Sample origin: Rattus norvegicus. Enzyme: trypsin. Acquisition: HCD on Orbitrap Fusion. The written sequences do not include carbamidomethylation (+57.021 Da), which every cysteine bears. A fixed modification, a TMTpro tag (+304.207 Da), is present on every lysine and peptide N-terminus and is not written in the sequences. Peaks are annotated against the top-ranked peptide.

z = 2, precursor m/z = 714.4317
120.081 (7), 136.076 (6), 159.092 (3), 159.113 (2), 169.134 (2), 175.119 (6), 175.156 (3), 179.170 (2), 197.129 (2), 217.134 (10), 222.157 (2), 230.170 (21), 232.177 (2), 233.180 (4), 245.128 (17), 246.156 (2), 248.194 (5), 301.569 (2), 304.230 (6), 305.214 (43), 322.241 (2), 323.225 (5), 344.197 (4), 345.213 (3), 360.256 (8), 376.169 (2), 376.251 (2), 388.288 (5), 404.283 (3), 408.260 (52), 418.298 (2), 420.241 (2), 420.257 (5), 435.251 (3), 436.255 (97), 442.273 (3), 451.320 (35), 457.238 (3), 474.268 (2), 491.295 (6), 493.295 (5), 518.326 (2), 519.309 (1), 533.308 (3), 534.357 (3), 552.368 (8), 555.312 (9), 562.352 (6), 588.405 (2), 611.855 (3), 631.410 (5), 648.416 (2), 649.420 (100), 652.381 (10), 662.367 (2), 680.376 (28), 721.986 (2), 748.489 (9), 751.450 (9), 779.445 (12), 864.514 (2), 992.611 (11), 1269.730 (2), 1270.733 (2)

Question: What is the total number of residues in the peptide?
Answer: The peptide has 7 residues.

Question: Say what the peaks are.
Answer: {"y1 +K": 451.320, "y2 +T": 552.368, "y3 +P": 649.420, "y4 +V": 748.489, "y6 +PF": 992.611, "b1 +M": 436.255, "b2 +P": 533.308, "b3 +F": 680.376, "b4 +V": 779.445, "y2-H2O": 534.357, "y3-H2O": 631.410, "b3-H2O": 662.367, "a1": 408.260, "a3": 652.381, "a4": 751.450, "internal-VP-CO": 169.134, "internal-VP": 197.129, "internal-PF-CO": 217.134, "internal-PF": 245.128, "internal-PFV": 344.197, "immonium F": 120.081, "tag ion": 305.214}

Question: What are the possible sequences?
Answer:
* MPFVPTK | 0.95

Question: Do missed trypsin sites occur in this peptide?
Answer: No missed cleavages.

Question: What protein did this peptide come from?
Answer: Aminomethyltransferase (Amt, Q5XI85), residues 392 to 398.

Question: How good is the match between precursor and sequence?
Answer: Expected m/z 714.4324; deviation -1.0 ppm.

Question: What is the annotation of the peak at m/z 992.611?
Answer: The annotation at m/z 992.611 is y6, which stands for the last 6 residues (PFVPTK), charge 1+.